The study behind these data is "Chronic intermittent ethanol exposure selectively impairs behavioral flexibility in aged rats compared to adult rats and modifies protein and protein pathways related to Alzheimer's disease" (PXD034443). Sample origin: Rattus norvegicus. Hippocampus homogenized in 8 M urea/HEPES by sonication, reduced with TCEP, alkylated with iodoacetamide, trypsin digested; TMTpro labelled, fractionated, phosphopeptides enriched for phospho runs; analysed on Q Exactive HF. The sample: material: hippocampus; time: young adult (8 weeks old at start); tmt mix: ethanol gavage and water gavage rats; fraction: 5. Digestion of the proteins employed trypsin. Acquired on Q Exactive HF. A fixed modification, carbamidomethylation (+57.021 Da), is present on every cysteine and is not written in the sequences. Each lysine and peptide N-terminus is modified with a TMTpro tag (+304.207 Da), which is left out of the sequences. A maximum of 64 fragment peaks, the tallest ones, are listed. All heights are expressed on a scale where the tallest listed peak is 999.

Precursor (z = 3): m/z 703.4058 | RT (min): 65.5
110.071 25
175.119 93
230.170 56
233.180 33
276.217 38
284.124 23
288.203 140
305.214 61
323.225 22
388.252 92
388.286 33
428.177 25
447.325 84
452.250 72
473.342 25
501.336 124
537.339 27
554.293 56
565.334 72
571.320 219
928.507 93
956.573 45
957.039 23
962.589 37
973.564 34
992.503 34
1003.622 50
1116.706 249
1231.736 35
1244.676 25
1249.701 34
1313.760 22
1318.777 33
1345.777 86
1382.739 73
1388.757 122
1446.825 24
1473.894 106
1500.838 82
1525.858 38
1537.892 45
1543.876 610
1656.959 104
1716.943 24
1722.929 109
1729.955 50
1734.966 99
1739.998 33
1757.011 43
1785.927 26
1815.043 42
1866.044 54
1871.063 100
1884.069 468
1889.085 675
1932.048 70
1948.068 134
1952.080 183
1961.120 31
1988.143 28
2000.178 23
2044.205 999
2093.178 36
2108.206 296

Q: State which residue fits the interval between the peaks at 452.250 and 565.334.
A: That is a gap of 113.084, so it matches leucine or isoleucine (L/I) (residue mass 113.084).

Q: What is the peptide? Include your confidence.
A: M(ox)IPTNDLKPGELR - secure, 99%

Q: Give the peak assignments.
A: y1 = 175.12; internal-PGE = 284.12; y2 = 288.20; whole tag = 305.21; internal-PTND = 428.18; b1 = 452.25; b2-CH4SO = 501.34; a2 = 537.34; y5-NH3 = 554.29; b2 = 565.33; y5 = 571.32; b6-CH4SO = 928.51; internal-PTNDLK = 973.56; b6 = 992.50; y6 = 1003.62; y7 = 1116.71; y8 = 1231.74; y9 = 1345.78; y10 = 1446.83; b8-CH4SO = 1473.89; y11-H2O = 1525.86; b8 = 1537.89; y11 = 1543.88; y12 = 1656.96; b11-CH4SO = 1757.01; parent = 2108.21